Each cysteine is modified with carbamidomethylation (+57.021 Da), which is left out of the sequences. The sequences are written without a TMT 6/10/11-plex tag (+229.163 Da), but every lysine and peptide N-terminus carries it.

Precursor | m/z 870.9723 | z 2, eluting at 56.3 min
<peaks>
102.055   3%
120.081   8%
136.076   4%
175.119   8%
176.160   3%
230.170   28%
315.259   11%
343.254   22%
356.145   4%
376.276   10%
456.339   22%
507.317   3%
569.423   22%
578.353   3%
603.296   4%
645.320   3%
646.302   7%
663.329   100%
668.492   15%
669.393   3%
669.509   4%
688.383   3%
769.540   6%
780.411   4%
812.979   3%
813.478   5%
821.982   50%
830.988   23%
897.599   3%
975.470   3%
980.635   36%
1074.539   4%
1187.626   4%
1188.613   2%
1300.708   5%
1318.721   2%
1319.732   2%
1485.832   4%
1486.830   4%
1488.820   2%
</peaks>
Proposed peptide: ILIVTQT(ph)PPYMR (0.99)
Chemical formula: C74[13C]4H131N17[15N]O22PS; Theoretical neutral mass: 1739.9248 Da; Error: +3.0 ppm; Bonds covered: 8 of 11; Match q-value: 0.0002; Source protein: La-related protein 1 (Larp1, Q6ZQ58); Measured neutral mass: 1739.930 Da; Stretches of unproven order: P8-M11
Ion assignments: 175.119 y1; 663.329 y5; 343.254 b1; 456.339 b2; 569.423 b3; 668.492 b4; 769.540 b5; 897.599 b6; 646.302 y5-NH3; 975.470 y8-H3PO4; 1074.539 y9-H3PO4; 1187.626 y10-H3PO4; 1300.708 y11-H3PO4; 980.635 b7-H3PO4; 315.259 a1; 821.982 precursor-H3PO4(2+); 136.076 immonium Y; 230.170 intact tag

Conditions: Material from Mus musculus was analysed. The study maps protein phosphorylation in mouse liver at day 5 after partial hepatectomy, the termination phase of liver regeneration. It compares this with control liver. Samples were TMT-labelled and pooled, fractionated by high-pH reverse-phase chromatography, and phosphopeptides were enriched before LC-MS/MS. The peptides result from digestion with trypsin. The spectra come from Q Exactive Plus, and fragmentation was by HCD.